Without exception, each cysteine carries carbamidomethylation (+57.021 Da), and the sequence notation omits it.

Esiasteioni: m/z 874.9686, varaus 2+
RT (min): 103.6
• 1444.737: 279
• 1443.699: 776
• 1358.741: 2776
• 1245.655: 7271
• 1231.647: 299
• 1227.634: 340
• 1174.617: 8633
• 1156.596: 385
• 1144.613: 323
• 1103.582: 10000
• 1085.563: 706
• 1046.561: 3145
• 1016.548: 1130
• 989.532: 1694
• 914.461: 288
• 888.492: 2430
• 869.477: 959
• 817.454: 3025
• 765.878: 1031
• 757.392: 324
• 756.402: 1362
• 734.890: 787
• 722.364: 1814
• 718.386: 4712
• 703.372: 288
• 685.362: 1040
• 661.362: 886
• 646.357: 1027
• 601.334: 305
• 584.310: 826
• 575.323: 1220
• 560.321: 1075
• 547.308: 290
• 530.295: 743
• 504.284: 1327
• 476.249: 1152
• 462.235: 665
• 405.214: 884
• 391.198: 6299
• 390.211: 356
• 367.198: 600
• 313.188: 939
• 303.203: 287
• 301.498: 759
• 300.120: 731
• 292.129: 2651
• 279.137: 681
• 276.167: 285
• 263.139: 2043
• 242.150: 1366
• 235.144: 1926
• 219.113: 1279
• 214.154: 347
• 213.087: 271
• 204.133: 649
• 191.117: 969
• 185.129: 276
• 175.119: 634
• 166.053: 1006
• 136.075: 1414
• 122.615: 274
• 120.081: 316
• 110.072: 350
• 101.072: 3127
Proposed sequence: VYQLAAGGTAVGTGLNTR (secure, 99%)
Precursor mass error: +0.5 ppm | Bonds covered: 15 of 17 | Protein's organism: Gallus gallus
Peak labels: 175.119 y1 | 276.167 y2 | 390.211 y3 | 560.321 y5 | 661.362 y6 | 718.386 y7 | 817.454 y8 | 888.492 y9 | 989.532 y10 | 1046.561 y11 | 1103.582 y12 | 1174.617 y13 | 1245.655 y14 | 1358.741 y15 | 263.139 b2 | 391.198 b3 | 504.284 b4 | 575.323 b5 | 646.357 b6 | 703.372 b7 | 1085.563 y12-H2O | 685.362 b7-H2O | 235.144 a2 | 185.129 int LA | 214.154 int QL-CO | 242.150 int QL | 292.129 int YQ | 313.188 int QLA | 405.214 int YQL | 476.249 int YQLA | 101.072 imm. Q | 136.075 imm. Y

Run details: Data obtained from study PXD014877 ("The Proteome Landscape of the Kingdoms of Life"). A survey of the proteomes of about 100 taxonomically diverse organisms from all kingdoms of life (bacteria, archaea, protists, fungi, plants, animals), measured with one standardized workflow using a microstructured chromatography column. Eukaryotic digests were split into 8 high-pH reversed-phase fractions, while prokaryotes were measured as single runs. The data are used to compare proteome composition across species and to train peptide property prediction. Sample conditions: organism: Gallus gallus; fraction: high-pH fraction 7. The digest was prepared with trypsin. Instrument used: Q Exactive. Fragmentation used: HCD.